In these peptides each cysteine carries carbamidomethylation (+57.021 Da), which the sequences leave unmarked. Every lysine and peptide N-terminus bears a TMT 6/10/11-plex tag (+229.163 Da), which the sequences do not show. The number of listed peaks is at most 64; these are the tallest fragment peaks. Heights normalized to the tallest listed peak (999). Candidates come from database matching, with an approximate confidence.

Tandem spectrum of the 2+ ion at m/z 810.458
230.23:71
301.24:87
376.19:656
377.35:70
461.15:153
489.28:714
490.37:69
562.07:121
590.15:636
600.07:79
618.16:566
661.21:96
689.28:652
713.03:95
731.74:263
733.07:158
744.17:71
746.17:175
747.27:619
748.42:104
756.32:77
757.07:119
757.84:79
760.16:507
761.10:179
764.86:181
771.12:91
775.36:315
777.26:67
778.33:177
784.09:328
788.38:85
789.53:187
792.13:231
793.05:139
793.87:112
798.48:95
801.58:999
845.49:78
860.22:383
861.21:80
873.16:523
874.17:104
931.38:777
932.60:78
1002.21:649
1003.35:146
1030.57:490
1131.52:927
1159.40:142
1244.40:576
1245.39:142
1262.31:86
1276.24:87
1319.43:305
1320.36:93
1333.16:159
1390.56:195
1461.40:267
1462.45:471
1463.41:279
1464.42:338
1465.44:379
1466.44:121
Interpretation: ACEVALEEIK
Confidence in the match: firm, 99%
Modified residues: only the fixed ones
Theoretical neutral mass: 1618.9006 Da
Bonds covered: 9 of 9
Neutral mass: 1618.901 Da
Residues the ladder does not order: none
Peak annotations:
y1	376.19
y2	489.28
y3	618.16
y4	747.27
y5	860.22
y6	931.38
y7	1030.57
y8	1159.40
y9	1319.43
b1	301.24
b2	461.15
b3	590.15
b4	689.28
b5	760.16
b6	873.16
b7	1002.21
b8	1131.52
b9	1244.40
y3-H2O	600.07
a3	562.07
a4	661.21
a6	845.49
parent-H2O^2+	801.58
y1 isotope	377.35
y2 isotope	490.37
y4 isotope	748.42
b5 isotope	761.10
y5 isotope	861.21
b6 isotope	874.17
b7 isotope	1003.35
b9 isotope	1245.39
y9 isotope	1320.36

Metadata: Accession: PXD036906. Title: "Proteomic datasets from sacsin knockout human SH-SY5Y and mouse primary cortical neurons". Species sampled: Mus musculus. Digestion enzyme: trypsin. These are CID spectra. Expect fragment mass errors of up to 0.5 m/z.